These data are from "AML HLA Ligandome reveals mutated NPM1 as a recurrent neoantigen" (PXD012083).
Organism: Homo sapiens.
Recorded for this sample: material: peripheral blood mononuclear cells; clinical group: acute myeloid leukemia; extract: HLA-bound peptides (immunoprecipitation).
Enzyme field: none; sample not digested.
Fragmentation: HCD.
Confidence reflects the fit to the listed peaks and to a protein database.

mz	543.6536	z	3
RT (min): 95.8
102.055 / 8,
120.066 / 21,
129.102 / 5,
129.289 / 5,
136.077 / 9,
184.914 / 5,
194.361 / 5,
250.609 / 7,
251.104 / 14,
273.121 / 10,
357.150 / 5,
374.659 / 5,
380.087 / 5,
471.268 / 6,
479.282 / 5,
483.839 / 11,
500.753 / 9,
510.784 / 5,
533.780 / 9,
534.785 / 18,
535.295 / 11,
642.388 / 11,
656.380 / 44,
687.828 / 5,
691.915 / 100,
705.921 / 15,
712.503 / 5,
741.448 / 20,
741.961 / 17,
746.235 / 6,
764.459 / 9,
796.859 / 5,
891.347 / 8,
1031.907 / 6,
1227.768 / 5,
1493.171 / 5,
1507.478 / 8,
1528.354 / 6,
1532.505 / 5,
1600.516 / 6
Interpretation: TGNVSIRGRILSGVVT (90%)
Formula: C69H125N23O22; Precursor mass error: +1.2 ppm; Matched intensity: 24%; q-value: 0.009; Source protein: Small ribosomal subunit protein uS17 (RPS11, P62280); Protein positions: 63-78; Protein's organism: Homo sapiens; Measured neutral mass: 1627.939 Da; Order not shown by the fragments: G2-N3, V4-R9, I10-G13
What each peak is:
* 102.055 = y1-18
* 120.066 = y1
* 273.121 = b3
* 471.268 = b9(2+)
* 656.380 = b13(2+)
* 705.921 = b14(2+)
* 764.459 = y15(2+)